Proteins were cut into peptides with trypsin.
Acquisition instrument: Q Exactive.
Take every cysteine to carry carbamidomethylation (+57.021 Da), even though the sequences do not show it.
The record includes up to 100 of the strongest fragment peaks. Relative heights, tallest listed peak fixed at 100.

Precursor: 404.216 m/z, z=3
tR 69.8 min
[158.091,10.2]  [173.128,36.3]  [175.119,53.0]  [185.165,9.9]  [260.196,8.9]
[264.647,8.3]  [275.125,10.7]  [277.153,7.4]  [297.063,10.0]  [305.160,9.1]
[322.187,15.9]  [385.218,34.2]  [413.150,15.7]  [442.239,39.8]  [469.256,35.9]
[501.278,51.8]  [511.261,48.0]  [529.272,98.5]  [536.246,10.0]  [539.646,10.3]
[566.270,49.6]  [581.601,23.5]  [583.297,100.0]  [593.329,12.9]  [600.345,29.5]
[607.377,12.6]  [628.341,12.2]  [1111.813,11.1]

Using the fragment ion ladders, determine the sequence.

Charge 3+ and m/z 404.216 put the neutral mass of the precursor at 1209.626 Da.

y series, C-terminal end first, starting from the mass of water plus a proton (19.018):
y1 175.119: +156.101 = R
y2 322.187: +147.068 = F
y3 469.256: +147.069 = F
y4 583.297: +114.041 = N
Last y ion to MH+: 627.34 = residues left unassigned

b ladder, starting at 1.007 for a proton, read from the N-terminus:
b(n) 385.218: +384.211 = residues left unassigned
b(n) 442.239: +57.021 = G
b(n) 529.272: +87.033 = S
b(n) 628.341: +99.069 = V

Partial sequence: [384.211 Da]GSVNFFR.

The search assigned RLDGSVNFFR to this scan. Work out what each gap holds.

- RLD: calculated 384.212, observed 384.211
Peptide mass: 1209.625 Da (calculated).

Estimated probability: 99%
Peaks accounted for: y1-NH3 158.091 | y1 175.119 | y2-NH3 305.160 | y2 322.187 | b3 385.218 | b4 442.239 | y3 469.256 | a5 501.278 | b5-H2O 511.261 | b5 529.272 | y4-NH3 566.270 | y4 583.297 | a6 600.345 | b6 628.341